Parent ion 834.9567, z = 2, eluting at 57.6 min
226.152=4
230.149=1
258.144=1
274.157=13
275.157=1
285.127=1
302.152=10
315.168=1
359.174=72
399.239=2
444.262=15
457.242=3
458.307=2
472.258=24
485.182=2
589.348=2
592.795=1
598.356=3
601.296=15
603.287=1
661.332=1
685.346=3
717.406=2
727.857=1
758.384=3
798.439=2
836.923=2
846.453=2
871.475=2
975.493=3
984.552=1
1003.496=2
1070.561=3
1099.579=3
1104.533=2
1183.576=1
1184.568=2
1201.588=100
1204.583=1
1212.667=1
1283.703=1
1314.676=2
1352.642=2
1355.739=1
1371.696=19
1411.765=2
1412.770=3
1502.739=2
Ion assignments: 598.356 = y6+, 758.384 = y7+ +C(cam), 871.475 = y8+ +L, 984.552 = y9+ +I, 1099.579 = y10+ +D, 1212.667 = y11+ +L, 1283.703 = y12+ +A, 1411.765 = y14+ +GA, 258.144 = b2+ +(cam)-TV, 315.168 = b3+ +G, 457.242 = b5+ +AA, 685.346 = b7+ +LD, 798.439 = b8+ +I, 230.149 = a2+, 1412.770 = y14+ isotope
Best match: (cam)-TVGAALDILC(cam)PSGPIK
ID confidence: 0.40
Could also be: -
Precursor neutral mass: 1667.899 Da

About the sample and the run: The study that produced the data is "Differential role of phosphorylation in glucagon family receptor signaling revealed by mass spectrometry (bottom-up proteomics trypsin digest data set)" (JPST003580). The analysed material came from Homo sapiens. Sample details: strain: FreeStyle 293-F; material: cells; treatment: glucagon (1-29); dose: 1 µM; time: 10 min. Protein digestion was performed with trypsin.